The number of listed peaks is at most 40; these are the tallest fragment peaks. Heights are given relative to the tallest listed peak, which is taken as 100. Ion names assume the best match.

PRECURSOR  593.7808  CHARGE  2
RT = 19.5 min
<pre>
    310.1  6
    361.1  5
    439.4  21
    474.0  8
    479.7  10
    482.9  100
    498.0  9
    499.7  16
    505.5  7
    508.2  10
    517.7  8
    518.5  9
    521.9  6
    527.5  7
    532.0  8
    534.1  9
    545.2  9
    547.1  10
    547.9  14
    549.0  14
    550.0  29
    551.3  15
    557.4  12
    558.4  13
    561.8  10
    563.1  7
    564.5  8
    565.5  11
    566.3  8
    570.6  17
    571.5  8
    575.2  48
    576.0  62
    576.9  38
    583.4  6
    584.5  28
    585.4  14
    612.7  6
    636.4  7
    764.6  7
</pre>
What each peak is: y3 = 361.1, y4 = 508.2, y5 = 636.4, y6 = 764.6, y7²⁺ = 439.4, y8²⁺ = 482.9, y9²⁺ = 518.5, b3 = 310.1, b5 = 551.3, b5-NH3 = 534.1
Interpretation: C(triox)ASIQKFGER [tentative, 45%] / C(triox)ASLQKFGER [tentative, 45%]
Mass alone cannot separate the I and L versions.

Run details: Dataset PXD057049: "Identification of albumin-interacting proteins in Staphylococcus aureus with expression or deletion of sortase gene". Sample: Staphylococcus aureus. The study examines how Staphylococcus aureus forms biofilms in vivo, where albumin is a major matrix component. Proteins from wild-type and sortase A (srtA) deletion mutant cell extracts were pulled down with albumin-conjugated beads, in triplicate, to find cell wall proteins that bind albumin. The sample: genotype: srtA deletion; treatment: albumin bait; extract: albumin pull-down. Protease: trypsin. Fragment spectra were generated by CID and measured on LTQ Orbitrap Elite. Fragment masses are of low resolution, good to about 0.5 m/z.